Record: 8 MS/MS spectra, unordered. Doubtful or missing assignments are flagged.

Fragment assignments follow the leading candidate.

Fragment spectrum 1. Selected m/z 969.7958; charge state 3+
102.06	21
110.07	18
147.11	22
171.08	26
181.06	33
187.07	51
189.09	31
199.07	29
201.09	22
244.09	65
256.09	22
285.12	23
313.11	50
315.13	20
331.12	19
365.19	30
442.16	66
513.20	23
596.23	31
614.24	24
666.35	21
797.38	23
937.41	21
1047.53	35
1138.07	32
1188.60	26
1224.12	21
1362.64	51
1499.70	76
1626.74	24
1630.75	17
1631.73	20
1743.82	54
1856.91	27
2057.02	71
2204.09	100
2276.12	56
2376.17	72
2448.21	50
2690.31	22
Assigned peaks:
| m/z | ion |
|---|---|
| 147.11 | y1 +K |
| 365.19 | y3 +SM |
| 666.35 | y6 +STL |
| 797.38 | y7 +M |
| 1047.53 | y9 +HL |
| 1362.64 | y12 +AED |
| 1499.70 | y13 +H |
| 1630.75 | y14 +M |
| 1743.82 | y15 +L |
| 1856.91 | y16 +L |
| 2057.02 | y18 +SL |
| 2204.09 | y19 +F |
| 1138.07 | y20^2 +A |
| 2376.17 | y21 +T |
| 1188.60 | y21^2 |
| 1224.12 | y22^2 +A |
| 2690.31 | y25 +GGE |
| 331.12 | b4 |
| 199.07 | b2-H2O |
| 256.09 | b3-H2O |
| 313.11 | b4-H2O |
| 442.16 | b5-H2O |
| 513.20 | b6-H2O |
| 614.24 | b7-H2O |
| 102.06 | a1 |
| 189.09 | a2 |
| 187.07 | GE internal |
| 201.09 | EA internal |
| 244.09 | GGE internal |
| 315.13 | GGEA internal |
| 110.07 | imm H |
Peptide matches:
1. ESGGEATAFSLLLMHAEDHLMSTLSMK with an M+1 precursor 99%
Elemental formula: C124H200N32O42S3 | Bonds covered: 17 of 26

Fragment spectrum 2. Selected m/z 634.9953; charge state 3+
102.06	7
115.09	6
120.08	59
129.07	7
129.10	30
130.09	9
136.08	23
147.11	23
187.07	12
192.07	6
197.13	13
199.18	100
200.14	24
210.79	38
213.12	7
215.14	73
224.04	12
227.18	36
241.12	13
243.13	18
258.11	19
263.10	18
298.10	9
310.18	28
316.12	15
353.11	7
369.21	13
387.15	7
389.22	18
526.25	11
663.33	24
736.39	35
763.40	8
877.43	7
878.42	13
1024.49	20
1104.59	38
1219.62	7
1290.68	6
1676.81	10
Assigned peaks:
| m/z | ion |
|---|---|
| 147.11 | y1 +K |
| 310.18 | y2 +Y |
| 526.25 | y4 +SE |
| 736.39 | y6 +PI |
| 1104.59 | y9 +PE[Methyl]K |
| 1219.62 | y10 +D |
| 1290.68 | y11 +A |
| 1676.81 | y15 |
| 227.18 | b2 +LL |
| 129.10 | y1-H2O |
| 130.09 | y1-NH3 |
| 878.42 | b9-H2O |
| 199.18 | a2 |
| 187.07 | DA internal |
| 213.12 | PE[Methyl]-CO internal |
| 215.14 | LE-CO internal |
| 241.12 | PE[Methyl] internal |
| 243.13 | LE internal |
| 258.11 | DAA internal |
| 298.10 | EDA-H2O internal |
| 316.12 | EDA internal |
| 369.21 | PE[Methyl]K internal |
| 387.15 | EDAA internal |
| 102.06 | imm E |
| 136.08 | imm Y |
Peptide matches:
1. LLEDAAADPE[Methyl]KPISEYK 85%
2. another sequence or form 15%
Elemental formula: C85H135N19O30 | Bonds covered: 8 of 16

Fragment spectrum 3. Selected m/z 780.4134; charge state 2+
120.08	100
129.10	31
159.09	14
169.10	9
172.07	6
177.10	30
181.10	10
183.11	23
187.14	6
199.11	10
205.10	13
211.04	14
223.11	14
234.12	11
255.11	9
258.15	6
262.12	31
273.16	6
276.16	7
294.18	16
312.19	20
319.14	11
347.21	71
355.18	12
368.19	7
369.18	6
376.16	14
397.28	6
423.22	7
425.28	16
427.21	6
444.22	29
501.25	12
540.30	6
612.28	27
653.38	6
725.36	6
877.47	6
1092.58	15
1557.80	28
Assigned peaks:
| m/z | ion |
|---|---|
| 877.47 | y7 |
| 1092.58 | y9 +SQ |
| 169.10 | b2 +PA |
| 355.18 | b3 +W |
| 159.09 | imm W |
Peptide matches:
1. PAWLSQTYPEVLR 65%
2. another sequence or form 35%

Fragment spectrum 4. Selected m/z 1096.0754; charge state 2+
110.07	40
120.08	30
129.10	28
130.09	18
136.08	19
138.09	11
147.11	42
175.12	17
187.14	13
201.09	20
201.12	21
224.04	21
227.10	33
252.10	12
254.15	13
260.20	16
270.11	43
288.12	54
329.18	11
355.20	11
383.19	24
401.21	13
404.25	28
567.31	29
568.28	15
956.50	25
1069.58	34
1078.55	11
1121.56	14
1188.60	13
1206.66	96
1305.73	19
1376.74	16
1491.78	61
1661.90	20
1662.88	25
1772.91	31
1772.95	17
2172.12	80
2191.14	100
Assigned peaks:
| m/z | ion |
|---|---|
| 147.11 | y1 +K |
| 260.20 | y2 +I |
| 404.25 | y4 +GS |
| 567.31 | y5 +Y |
| 956.50 | y8 +EFL |
| 1069.58 | y9 +L |
| 1206.66 | y10 +H |
| 1305.73 | y11 +V |
| 1376.74 | y12 +A |
| 1491.78 | y13 +D |
| 1661.90 | y15 +GL |
| 201.09 | b2 +EA |
| 288.12 | b3 +S |
| 401.21 | b4 +L |
| 1121.56 | b11 |
| 129.10 | y1-H2O |
| 130.09 | y1-NH3 |
| 1772.91 | y16-NH3 |
| 270.11 | b3-H2O |
| 383.19 | b4-H2O |
| 568.28 | b6-H2O |
| 201.12 | SL internal |
| 329.18 | SLQ internal |
| 110.07 | imm H |
| 120.08 | imm F |
| 136.08 | imm Y |
Peptide matches:
1. EASLQGLDAVHLEFLYGSIK with an M+1 precursor 99%
Elemental formula: C100H156N24O31 | Bonds covered: 14 of 19

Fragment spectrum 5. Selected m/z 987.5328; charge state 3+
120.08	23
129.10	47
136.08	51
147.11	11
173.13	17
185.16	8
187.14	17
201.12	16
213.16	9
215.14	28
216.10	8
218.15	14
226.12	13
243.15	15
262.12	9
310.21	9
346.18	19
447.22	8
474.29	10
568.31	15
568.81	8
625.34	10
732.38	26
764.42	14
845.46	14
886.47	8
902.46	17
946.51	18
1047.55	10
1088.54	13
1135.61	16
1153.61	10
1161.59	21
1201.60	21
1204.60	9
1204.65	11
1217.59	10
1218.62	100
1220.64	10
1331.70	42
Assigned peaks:
| m/z | ion |
|---|---|
| 147.11 | y1 +K |
| 218.15 | y2 +A |
| 474.29 | y4 +LE[Methyl] |
| 732.38 | y6 +EE |
| 845.46 | y7 +I |
| 946.51 | y8 +T |
| 1047.55 | y9 +T |
| 1161.59 | y10 +N |
| 1218.62 | y11 +G |
| 1331.70 | y12 +L |
| 625.34 | b6 |
| 1153.61 | b11 |
| 129.10 | y1-H2O |
| 201.12 | y2-NH3 |
| 1201.60 | y11-NH3 |
| 226.12 | b4-H2O^2 |
| 1135.61 | b11-H2O |
| 568.31 | b11-H2O^2 |
| 568.81 | b11-NH3^2 |
| 216.10 | a2 |
| 187.14 | LT-CO internal |
| 215.14 | LT internal |
| 243.15 | NK internal |
| 136.08 | imm Y |
Peptide matches:
1. ENKPGVSNLLTIYSILGNTTIEELE[Methyl]AK 35%
2. another sequence or form 65%

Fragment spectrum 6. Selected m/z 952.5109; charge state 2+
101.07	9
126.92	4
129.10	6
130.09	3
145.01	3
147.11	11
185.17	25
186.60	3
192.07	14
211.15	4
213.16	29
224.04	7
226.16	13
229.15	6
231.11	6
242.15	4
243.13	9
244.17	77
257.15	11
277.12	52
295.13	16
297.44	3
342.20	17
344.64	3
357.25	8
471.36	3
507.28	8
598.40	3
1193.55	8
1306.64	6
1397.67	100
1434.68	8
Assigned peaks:
| m/z | ion |
|---|---|
| 147.11 | y1 +K |
| 244.17 | y2 +P |
| 357.25 | y3 +I |
| 598.40 | y5 +QI |
| 257.15 | b2 +E[Methyl]L |
| 1193.55 | b10 |
| 1306.64 | b11 +I |
| 1434.68 | b12 +Q |
| 129.10 | y1-H2O |
| 130.09 | y1-NH3 |
| 226.16 | y2-H2O |
| 229.15 | a2 |
| 101.07 | imm Q |
Peptide matches:
1. E[Methyl]LLEEHNAQDIQIIPK 10%
2. ELLE[Methyl]EHNAQDIQIIPK 10%
3. ELLEE[Methyl]HNAQDIQIIPK 10%
4. ELLEEHNAQD[Methyl]IQIIPK 5%
5. another sequence or form 65%
Localization is not certain.

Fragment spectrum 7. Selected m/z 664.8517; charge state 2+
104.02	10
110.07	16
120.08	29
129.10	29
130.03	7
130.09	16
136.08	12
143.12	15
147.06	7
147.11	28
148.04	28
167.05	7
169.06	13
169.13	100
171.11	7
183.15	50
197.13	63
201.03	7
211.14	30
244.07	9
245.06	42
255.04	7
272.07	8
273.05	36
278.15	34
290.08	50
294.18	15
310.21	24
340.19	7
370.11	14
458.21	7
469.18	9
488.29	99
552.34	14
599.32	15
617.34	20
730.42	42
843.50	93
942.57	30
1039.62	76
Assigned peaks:
| m/z | ion |
|---|---|
| 147.11 | y1 +K |
| 278.15 | y2 +M |
| 488.29 | y4 +PI |
| 617.34 | y5 +E |
| 730.42 | y6 +L |
| 843.50 | y7 +L |
| 942.57 | y8 +V |
| 1039.62 | y9 +P |
| 290.08 | b2 +C[+71.0371]N[+0.9840] |
| 129.10 | y1-H2O |
| 130.09 | y1-NH3 |
| 599.32 | y5-H2O |
| 272.07 | b2-H2O |
| 273.05 | b2-NH3 |
| 370.11 | b3-NH3 |
| 469.18 | b4-NH3 |
| 147.06 | a1 |
| 169.13 | PV-CO internal |
| 183.15 | PI-CO internal |
| 197.13 | PV internal |
| 211.14 | PI internal |
| 310.21 | PVL internal |
| 340.19 | LEP internal |
| 552.34 | PVLLE internal |
Peptide matches:
1. C[+71.0371]N[+0.9840]PVLLEPIMK 90%

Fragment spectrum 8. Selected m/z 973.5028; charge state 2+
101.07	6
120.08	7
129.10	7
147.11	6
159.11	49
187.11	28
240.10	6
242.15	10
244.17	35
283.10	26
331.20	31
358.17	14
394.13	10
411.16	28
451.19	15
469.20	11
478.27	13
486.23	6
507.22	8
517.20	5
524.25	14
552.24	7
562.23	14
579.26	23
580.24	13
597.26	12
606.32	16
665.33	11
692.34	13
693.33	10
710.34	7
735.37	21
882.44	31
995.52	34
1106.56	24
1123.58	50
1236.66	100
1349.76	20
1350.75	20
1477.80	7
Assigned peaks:
| m/z | ion |
|---|---|
| 147.11 | y1 +K |
| 244.17 | y2 +P |
| 331.20 | y3 +S |
| 478.27 | y4 +F |
| 606.32 | y5 +Q |
| 735.37 | y6 +E |
| 882.44 | y7 +F |
| 995.52 | y8 +L |
| 1123.58 | y9 +Q |
| 1236.66 | y10 +I |
| 1349.76 | y11 +I |
| 1477.80 | y12 +Q |
| 187.11 | b2 +SV |
| 358.17 | b4 +NG |
| 469.20 | b5 +Q[Ammonia-loss] |
| 597.26 | b6 +Q |
| 710.34 | b7 +I |
| 129.10 | y1-H2O |
| 1106.56 | y9-NH3 |
| 451.19 | b5-H2O |
| 579.26 | b6-H2O |
| 692.34 | b7-H2O |
| 693.33 | b7-NH3 |
| 159.11 | a2 |
| 240.10 | Q[Ammonia-loss]Q internal |
| 242.15 | QI internal |
| 283.10 | NGQ[Ammonia-loss] internal |
| 411.16 | NGQ[Ammonia-loss]Q internal |
| 552.24 | FEQF internal |
| 101.07 | imm Q |
| 120.08 | imm F |
Peptide matches:
1. SVNGQ[Ammonia-loss]QIIQLFEQFSPK 60%
2. SVNGQQ[Ammonia-loss]IIQLFEQFSPK 10%
3. SVN[Ammonia-loss]GQQIIQLFEQFSPK 5%
4. another sequence or form 25%
Localization is not certain.

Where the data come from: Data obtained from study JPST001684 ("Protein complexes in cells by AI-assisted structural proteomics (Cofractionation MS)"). Taxon: Bacillus subtilis subsp. subtilis str. 168. Peptides were generated by digestion with trypsin. Instrument of acquisition: Q Exactive.